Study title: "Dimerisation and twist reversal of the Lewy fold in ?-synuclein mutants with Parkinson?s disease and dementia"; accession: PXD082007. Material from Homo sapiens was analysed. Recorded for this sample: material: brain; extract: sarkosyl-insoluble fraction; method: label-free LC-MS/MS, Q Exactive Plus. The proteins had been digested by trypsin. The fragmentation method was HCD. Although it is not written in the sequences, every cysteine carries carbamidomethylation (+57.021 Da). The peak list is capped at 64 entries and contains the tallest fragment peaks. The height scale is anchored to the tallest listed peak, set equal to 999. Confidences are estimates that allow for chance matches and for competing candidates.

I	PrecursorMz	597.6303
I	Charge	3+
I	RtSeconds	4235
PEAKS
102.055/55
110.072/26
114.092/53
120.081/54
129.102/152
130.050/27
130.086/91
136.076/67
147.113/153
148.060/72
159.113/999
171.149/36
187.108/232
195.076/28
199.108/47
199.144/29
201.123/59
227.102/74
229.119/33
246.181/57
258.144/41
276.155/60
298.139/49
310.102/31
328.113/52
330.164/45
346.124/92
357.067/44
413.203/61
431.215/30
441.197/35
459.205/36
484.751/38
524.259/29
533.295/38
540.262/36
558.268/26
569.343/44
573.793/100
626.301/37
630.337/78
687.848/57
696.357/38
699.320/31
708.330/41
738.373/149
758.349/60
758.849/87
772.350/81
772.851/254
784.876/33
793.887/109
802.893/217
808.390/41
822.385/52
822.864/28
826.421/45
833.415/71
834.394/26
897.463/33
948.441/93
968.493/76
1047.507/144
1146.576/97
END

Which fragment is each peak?
a(2)	159.113
b(2)	187.108
y(13)(2+)	802.893
y(1)	147.113
y(1)-H2O	129.102
y(12)(2+)	738.373
y(8)	1047.507
y(13)-H2O(2+)	793.887
y(9)(2+)	573.793
y(9)	1146.576
y(7)	948.441
int ETD	346.124
y(1)-NH3	130.086
y(10)(2+)	630.337
y(6)	833.415
imm. Y	136.076
y(2)	276.155
int VE-CO	201.123
y(11)(2+)	687.848
imm. E	102.055
int ETD-H2O	328.113
b(3)-H2O	298.139
int VET	330.164
y(2)-H2O	258.144
y(5)	696.357
y(4)	533.295
int VV-CO	171.149
int ETDI	459.205
int VE	229.119
int VV	199.144
y(8)(2+)	524.259
imm. H	110.072
int HYKE	558.268

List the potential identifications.
  SVETDIVVDHYKEEK 99%

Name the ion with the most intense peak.
m/z: 159.113 | Ion: a(2) | Description: the first 2 residues (SV), charge 1+, minus CO

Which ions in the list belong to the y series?
y1, y2, y4, y5, y6, y7, y8, y9, y10, y11, y12 and y13.